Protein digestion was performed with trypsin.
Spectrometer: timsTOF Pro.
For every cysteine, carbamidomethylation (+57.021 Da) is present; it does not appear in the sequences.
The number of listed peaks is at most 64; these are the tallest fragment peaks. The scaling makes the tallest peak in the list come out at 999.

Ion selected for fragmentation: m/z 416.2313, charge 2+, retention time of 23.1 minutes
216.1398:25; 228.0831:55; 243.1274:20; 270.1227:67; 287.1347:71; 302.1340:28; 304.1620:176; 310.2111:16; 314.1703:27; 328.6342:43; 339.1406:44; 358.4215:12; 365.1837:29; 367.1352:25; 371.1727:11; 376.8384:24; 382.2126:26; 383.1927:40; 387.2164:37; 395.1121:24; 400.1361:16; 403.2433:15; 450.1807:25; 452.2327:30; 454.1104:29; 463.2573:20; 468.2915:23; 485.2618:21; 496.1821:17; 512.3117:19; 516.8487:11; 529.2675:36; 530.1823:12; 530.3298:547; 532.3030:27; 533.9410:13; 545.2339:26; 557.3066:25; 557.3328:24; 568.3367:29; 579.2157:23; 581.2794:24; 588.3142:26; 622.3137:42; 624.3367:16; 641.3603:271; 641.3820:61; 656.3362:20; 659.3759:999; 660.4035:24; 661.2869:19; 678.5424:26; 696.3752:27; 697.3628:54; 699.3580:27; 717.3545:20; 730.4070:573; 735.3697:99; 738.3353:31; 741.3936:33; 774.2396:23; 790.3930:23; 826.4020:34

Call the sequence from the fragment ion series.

Charge 2+ and m/z 416.2313 put the neutral mass of the precursor at 830.448 Da.

For the y series, read from the C-terminus and start from water plus a proton (19.018):
y2 304.1620: +285.1442 = a gap that fits E + R, or V + W (order open)
y4 530.3298: +226.1678 = perhaps L/I + L/I
y5 659.3759: +129.0461 = E
y6 730.4070: +71.0311 = A
Beyond the last y ion, up to the whole peptide (MH+): 101.05 = T

Result: TAE(226.1678 Da)(285.1442 Da), incomplete where a mass is shown.

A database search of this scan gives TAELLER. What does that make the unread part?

Gap 226.1678 -> LL (226.168)
Gap 285.1442 -> ER (285.144)
The peptide's calculated mass is 830.450 Da.

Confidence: 0.95
Fragment annotation: 304.1620 y2, 530.3298 y4, 659.3759 y5, 730.4070 y6, 302.1340 b3, 287.1347 y2-NH3, 512.3117 y4-H2O, 641.3603 y5-H2O, 314.1703 internal-AEL, 485.2618 internal-ELLE